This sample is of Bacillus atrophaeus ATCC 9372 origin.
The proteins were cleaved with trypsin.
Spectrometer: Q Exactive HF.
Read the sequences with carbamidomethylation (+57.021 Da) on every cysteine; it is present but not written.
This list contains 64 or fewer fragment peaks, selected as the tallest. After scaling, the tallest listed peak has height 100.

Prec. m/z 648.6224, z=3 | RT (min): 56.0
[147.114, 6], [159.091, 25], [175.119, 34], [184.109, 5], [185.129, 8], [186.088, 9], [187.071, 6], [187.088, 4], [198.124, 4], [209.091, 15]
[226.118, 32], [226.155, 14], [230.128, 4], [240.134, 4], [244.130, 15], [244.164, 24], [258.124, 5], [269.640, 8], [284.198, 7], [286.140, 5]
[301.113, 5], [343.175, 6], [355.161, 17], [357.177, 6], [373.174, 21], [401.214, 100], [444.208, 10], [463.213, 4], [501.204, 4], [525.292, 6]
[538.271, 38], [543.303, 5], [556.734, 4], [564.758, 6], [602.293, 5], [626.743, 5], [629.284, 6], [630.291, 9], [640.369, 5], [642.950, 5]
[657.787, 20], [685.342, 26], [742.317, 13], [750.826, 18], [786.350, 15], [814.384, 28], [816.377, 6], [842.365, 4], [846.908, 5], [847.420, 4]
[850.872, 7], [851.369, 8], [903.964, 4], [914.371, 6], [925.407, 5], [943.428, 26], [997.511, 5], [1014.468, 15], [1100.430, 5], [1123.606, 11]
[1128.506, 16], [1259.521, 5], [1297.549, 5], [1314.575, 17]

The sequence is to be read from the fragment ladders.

The precursor ion at m/z 648.6224 carries charge 3+, so its neutral mass is 1942.845 Da.

From the C-terminus, the y series, with water plus one proton (19.018) as its origin:
y1 175.119: +156.101 = R
y3 401.214: +226.095 = a mass that would fit E + P
y4 538.271: +137.057 = H
y5 685.342: +147.071 = F
y6 814.384: +129.042 = E
y7 943.428: +129.044 = E
y8 1014.468: +71.040 = A
y9 1128.506: +114.038 = N
y(n) 1314.575: +186.069 = a mass that would fit W, or A + D, or E + G
Remaining mass between the last y ion and MH+: 629.28 = an unread stretch

b fragments, read from the N-terminus, starting with one proton (1.007):
b2 244.130: +243.123 = a mass that would fit D + K, or R + S
b3 373.174: +129.044 = E
b4 444.208: +71.034 = A
b5 630.291: +186.083 = W
b(n) 1259.521: +629.230 = an unread stretch

So far the sequence reads [243.123 Da]EAW[186.069 Da]NAEEFH[226.095 Da]R, with masses in place of the unread parts.

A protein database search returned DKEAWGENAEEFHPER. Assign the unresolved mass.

DK accounts for the 243.123 gap (calc. 243.122).
GE accounts for the 186.069 gap (calc. 186.064).
PE accounts for the 226.095 gap (calc. 226.095).
Whole peptide: calculated 1942.845 Da, measured 1942.845.

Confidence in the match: 99%
Peak labels:
mz,ion
175.119,y1
401.214,y3
538.271,y4
269.640,y4++
685.342,y5
343.175,y5++
814.384,y6
943.428,y7
1014.468,y8
1128.506,y9
564.758,y9++
629.284,y10++
1314.575,y11
657.787,y11++
750.826,y12++
786.350,y13++
850.872,y14++
244.130,b2
373.174,b3
187.088,b3++
444.208,b4
630.291,b5
1259.521,b11
925.407,y7-H2O
463.213,y7-H2O++
1297.549,y11-NH3
742.317,y12-NH3++
842.365,y14-NH3++
226.118,b2-H2O
355.161,b3-H2O
556.734,b10-H2O++
602.293,a5
642.950,parent-NH3+++
186.088,internal NA
187.071,internal GE
230.128,internal AW-CO
258.124,internal AW
301.113,internal GEN
159.091,Imm-W
851.369,y14++ isotope